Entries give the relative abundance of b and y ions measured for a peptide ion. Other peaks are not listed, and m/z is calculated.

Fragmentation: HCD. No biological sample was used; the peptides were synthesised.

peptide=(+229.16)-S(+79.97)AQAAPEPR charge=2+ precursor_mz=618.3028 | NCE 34
175.1190/11.0 (y1+)
272.1717/100.0 (y2+)
397.1686/9.0 (b1+)
468.2057/1.0 (b2+)
498.2671/11.0 (y4+)
596.2643/6.0 (b3+)
667.3014/7.0 (b4+)
738.3385/12.0 (b5+)
768.3999/3.0 (y7+)
839.4370/8.0 (y8+)
964.4338/12.0 (b7+)

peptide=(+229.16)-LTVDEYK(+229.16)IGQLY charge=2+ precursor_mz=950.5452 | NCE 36
182.0812/3.0 (y1+)
295.1652/4.0 (y2+)
343.2543/56.0 (b1+)
444.3019/47.0 (b2+)
543.3704/22.0 (b3+)
654.3842/84.0 (b7++)
658.3973/91.0 (b4+)
710.9262/41.0 (b8++)
739.4370/35.0 (b9++)
787.4399/49.0 (b5+)
803.4662/100.0 (b10++)
860.0083/25.0 (b11++)
1113.6505/17.0 (y7+)
1242.6931/24.0 (y8+)
1307.7611/6.0 (b7+)
1357.7201/18.0 (y9+)
1456.7885/9.0 (y10+)
1557.8362/18.0 (y11+)

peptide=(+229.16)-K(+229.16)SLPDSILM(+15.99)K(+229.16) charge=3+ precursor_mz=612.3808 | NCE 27
262.1592/1.0 (y2++)
294.2177/3.0 (b1++)
318.7012/11.0 (y3++)
337.7337/5.0 (b2++)
376.2757/10.0 (y1+)
394.2757/62.0 (b3++)
500.3156/100.0 (b5++)
523.3112/17.0 (y2+)
524.7991/12.0 (y7++)
543.8316/16.0 (b6++)
600.3737/52.0 (b7++)
636.3952/18.0 (y3+)
656.9156/29.0 (b8++)
730.4333/6.0 (b9++)
787.5442/4.0 (b3+)
836.5113/15.0 (y5+)
1048.5909/8.0 (y7+)

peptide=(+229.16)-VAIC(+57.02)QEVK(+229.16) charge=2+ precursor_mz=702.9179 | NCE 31
329.2386/77.0 (b1+)
376.2757/57.0 (y1+)
400.2757/60.0 (b2+)
475.3441/37.0 (y2+)
513.3598/50.0 (b3+)
604.3867/18.0 (y3+)
673.3904/25.0 (b4+)
732.4453/20.0 (y4+)
801.4490/19.0 (b5+)
892.4760/67.0 (y5+)
930.4916/41.0 (b6+)
1005.5601/49.0 (y6+)
1029.5601/24.0 (b7+)
1076.5972/100.0 (y7+)

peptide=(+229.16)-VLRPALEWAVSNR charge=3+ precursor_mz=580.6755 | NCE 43
159.0923/100.0 (Imm-W)
175.1190/91.0 (y1+)
289.1619/10.0 (y2+)
299.7155/21.0 (b3++)
329.2386/59.0 (b1+)
348.2419/3.0 (b4++)
376.1939/28.0 (y3+)
383.7605/12.0 (b5++)
440.3025/11.0 (b6++)
442.3227/31.0 (b2+)
475.2623/27.0 (y4+)
504.8238/77.0 (b7++)
546.2994/54.0 (y5+)
571.8013/2.0 (y10++)
597.8635/56.0 (b8++)
633.3820/57.0 (b9++)
649.8518/2.0 (y11++)
682.9162/11.0 (b10++)
706.3939/5.0 (y12++)
726.4323/2.0 (b11++)
732.3787/49.0 (y6+)
783.4537/8.0 (b12++)
861.4213/23.0 (y7+)
879.5977/2.0 (b6+)
974.5054/12.0 (y8+)
1008.6403/12.0 (b7+)
1045.5425/6.0 (y9+)
1142.5953/27.0 (y10+)
1194.7196/3.0 (b8+)
1265.7567/3.0 (b9+)